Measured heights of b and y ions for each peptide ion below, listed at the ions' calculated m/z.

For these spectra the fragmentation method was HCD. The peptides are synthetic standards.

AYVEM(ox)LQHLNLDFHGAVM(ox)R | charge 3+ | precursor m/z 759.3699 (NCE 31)
175.119 13 y1
235.108 100 b2
334.176 22 b3
343.674 35 y6 2+
417.208 33 y7 2+
421.223 3 y3
463.219 10 b4
474.721 4 y8 2+
492.260 7 y4
531.263 3 y9 2+
549.281 53 y5
588.285 9 y10 2+
610.254 4 b5
644.827 8 y11 2+
686.340 24 y6
713.356 25 y12 2+
723.338 3 b6
777.386 12 y13 2+
833.409 16 y7
833.928 17 y14 2+
851.397 4 b7
907.445 11 y15 2+
948.436 10 y8
971.967 20 y16 2+
1021.501 18 y17 2+
1061.520 7 y9
1101.540 3 b9
1175.563 15 y10
1443.694 9 b12

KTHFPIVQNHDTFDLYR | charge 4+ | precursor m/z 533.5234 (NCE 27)
175.119 12 y1
184.108 2 b3 2+
257.642 14 b4 2+
283.650 3 y4 2+
306.169 19 b5 2+
338.182 18 y2
362.711 43 b6 2+
367.209 39 b3
401.552 2 b10 3+
412.245 13 b7 2+
439.895 17 b11 3+
451.266 25 y3
469.893 4 y11 3+
473.577 11 b12 3+
476.274 3 b8 2+
507.588 2 y12 3+
514.277 37 b4
539.939 81 y13 3+
560.943 6 b14 3+
566.293 31 y4
588.962 13 y14 3+
590.773 15 y9 2+
601.825 4 b10 2+
611.330 5 b5
654.802 21 y10 2+
659.339 8 b11 2+
668.331 14 y16 3+
704.336 100 y11 2+
709.862 7 b12 2+
713.362 14 y5
724.414 8 b6
760.878 19 y12 2+
809.405 55 y13 2+
814.409 16 y6
840.910 7 b14 2+
882.939 3 y14 2+
929.436 15 y7
1066.495 2 y8
1180.538 3 y9

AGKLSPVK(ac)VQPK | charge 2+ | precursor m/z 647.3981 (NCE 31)
129.066 2 b2
147.113 10 y1
244.166 35 y2
257.161 27 b3
327.203 2 b7 2+
370.245 59 b4
372.224 10 y3
457.277 37 b5
462.779 2 y8 2+
471.293 13 y4
554.330 1 b6
583.369 14 y10 2+
611.880 9 y11 2+
641.398 10 y5
740.466 3 y6
823.504 3 b8
837.519 91 y7
922.572 8 b9
924.551 100 y8
1037.635 42 y9
1050.631 14 b10

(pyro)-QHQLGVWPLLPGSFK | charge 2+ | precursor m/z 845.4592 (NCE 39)
147.113 8 y1
249.098 64 b2
294.181 12 y2
377.157 100 b3
381.213 9 y3
438.235 11 y4
490.241 23 b4
535.287 95 y5
547.262 59 b5
646.331 18 b6
648.372 12 y6
761.456 1 y7
832.410 4 b7
858.508 15 y8
929.463 3 b8
1044.588 6 y9
1200.678 2 y11

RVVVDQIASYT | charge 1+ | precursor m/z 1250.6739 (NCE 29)
454.314 3 b4
569.341 100 b5
697.399 3 b6
810.483 2 b7
881.520 3 b8
968.552 3 b9
1131.616 10 b10

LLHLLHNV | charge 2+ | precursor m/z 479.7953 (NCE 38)
118.086 13 y1
227.175 6 b2
232.129 14 y2
364.234 100 b3
366.711 12 y6 2+
369.188 35 y3
477.318 20 b4
482.272 12 y4
590.402 8 b5
595.356 5 y5
732.415 7 y6

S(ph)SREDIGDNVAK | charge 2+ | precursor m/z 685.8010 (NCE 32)
147.113 72 y1
218.150 100 y2
317.218 13 y3
431.261 40 y4
603.310 18 y6
716.394 28 y7
831.421 9 y8
960.463 6 y9

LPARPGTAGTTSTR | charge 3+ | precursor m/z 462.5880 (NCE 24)
211.144 3 b2
232.627 1 y4 2+
283.151 1 y5 2+
347.206 1 b7 2+
363.199 3 y3
382.724 3 b8 2+
411.235 1 b9 2+
461.759 1 b10 2+
464.246 8 y4
552.791 2 y11 2+
565.294 3 y5
588.310 33 y12 2+
622.315 8 y6
636.836 100 y13 2+
693.353 1 y7
764.441 1 b8

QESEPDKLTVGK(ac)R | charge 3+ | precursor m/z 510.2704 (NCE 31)
175.119 10 y1
251.161 2 y4 2+
258.108 8 b2
345.224 2 y2
402.246 52 y3
422.274 13 y7 2+
464.225 1 b8 2+
479.788 8 y8 2+
501.314 54 y4
528.314 100 y9 2+
602.362 95 y5
636.351 28 y11 2+
700.873 9 y12 2+
715.446 43 y6
843.541 6 y7
958.568 3 y8
1055.621 7 y9